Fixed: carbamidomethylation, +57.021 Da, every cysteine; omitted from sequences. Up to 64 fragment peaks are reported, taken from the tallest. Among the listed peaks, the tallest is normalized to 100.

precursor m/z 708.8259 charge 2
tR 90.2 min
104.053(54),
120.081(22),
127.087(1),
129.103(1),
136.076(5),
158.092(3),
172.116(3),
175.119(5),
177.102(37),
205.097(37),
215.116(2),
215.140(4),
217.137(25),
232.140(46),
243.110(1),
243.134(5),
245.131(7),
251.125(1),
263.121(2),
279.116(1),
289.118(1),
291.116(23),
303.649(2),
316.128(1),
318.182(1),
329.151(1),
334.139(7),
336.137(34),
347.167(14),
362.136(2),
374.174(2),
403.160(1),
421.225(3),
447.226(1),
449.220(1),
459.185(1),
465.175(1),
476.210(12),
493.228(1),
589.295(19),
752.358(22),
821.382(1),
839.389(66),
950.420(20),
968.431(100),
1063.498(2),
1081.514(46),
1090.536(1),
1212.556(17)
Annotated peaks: y(1) +R = 175.119 | y(2) +G = 232.140 | y(3) +D = 347.167 | y(4) +E = 476.210 | y(5) +L = 589.295 | y(6) +Y = 752.358 | y(7) +S = 839.389 | y(8) +E = 968.431 | y(9) +I = 1081.514 | y(10) +M = 1212.556 | b(2) +GF = 205.097 | b(3) +M = 336.137 | b(4) +I = 449.220 | y(1)-NH3 = 158.092 | y(2)-NH3 = 215.116 | y(4)-NH3 = 459.185 | y(7)-H2O = 821.382 | y(8)-H2O = 950.420 | y(9)-H2O = 1063.498 | a(2) = 177.102 | a(4) = 421.225 | internal IE-CO = 215.140 | internal MI-CO = 217.137 | internal IE = 243.134 | internal MI = 245.131 | internal FM = 279.116 | internal MIE = 374.174 | internal IESY = 493.228 | imm(M) = 104.053 | imm(F) = 120.081 | imm(Y) = 136.076
Assignment: GFMIESYLEDGR
Chance of being right: 99%
Not ruled out: nothing close
Backbone bonds with an ion: 10 of 11
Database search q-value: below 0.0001
Observed mass: 1415.637 Da
Order taken from the database: G1-F2

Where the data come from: Biological source: Streptococcus mutans serotype C. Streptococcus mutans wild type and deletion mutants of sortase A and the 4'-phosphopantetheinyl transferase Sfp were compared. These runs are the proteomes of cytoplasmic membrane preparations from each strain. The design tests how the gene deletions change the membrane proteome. Recorded for this sample: material: cytoplasmic membrane; medium: Terleckyj defined medium; genotype: sfp deletion. Enzymatic digestion was performed using trypsin. MS/MS acquired on Q Exactive HF.